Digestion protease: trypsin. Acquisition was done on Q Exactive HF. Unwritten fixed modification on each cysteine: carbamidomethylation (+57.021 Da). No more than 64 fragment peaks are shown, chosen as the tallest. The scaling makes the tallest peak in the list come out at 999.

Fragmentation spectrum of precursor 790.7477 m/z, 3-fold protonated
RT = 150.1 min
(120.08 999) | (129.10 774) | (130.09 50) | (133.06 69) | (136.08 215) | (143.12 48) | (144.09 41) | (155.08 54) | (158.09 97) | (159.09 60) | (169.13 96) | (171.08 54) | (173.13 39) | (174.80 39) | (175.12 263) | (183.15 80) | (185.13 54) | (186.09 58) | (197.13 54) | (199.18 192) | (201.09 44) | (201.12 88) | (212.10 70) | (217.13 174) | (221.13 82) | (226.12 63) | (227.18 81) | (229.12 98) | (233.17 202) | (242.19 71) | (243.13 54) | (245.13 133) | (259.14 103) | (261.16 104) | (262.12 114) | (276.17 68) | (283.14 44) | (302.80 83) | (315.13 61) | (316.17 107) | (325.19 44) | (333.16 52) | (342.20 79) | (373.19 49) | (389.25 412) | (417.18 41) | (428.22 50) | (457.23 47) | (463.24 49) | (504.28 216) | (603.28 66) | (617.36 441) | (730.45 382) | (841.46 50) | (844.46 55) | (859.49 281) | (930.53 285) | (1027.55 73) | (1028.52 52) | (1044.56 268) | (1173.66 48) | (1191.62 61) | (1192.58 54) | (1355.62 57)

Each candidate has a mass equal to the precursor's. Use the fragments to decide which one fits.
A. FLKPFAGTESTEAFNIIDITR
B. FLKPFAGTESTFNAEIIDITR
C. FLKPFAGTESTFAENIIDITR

B
Matched b and y ions: 8 for A, 11 for B and 9 for C.

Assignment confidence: almost certain
Explained peaks:
m/z 120.08: immonium F
m/z 158.09: y1-NH3
m/z 175.12: y1
m/z 186.09: internal NA
m/z 199.18: internal II-CO
m/z 201.09: internal AE
m/z 201.12: internal ID-CO
m/z 217.13: internal PF-CO
m/z 227.18: internal II
m/z 229.12: internal ID
m/z 233.17: a2
m/z 242.19: internal LK
m/z 243.13: internal EI
m/z 245.13: internal PF
m/z 259.14: y2-NH3
m/z 261.16: b2
m/z 262.12: internal FN
m/z 276.17: y2
m/z 315.13: internal NAE
m/z 316.17: internal PFA
m/z 333.16: internal FNA
m/z 342.20: internal IID
m/z 373.19: internal PFAG
m/z 389.25: b3
m/z 504.28: y4
m/z 603.28: internal PFAGTE
m/z 617.36: y5
m/z 730.45: y6
m/z 844.46: b8-H2O
m/z 859.49: y7
m/z 930.53: y8
m/z 1027.55: y9-NH3
m/z 1044.56: y9
m/z 1191.62: y10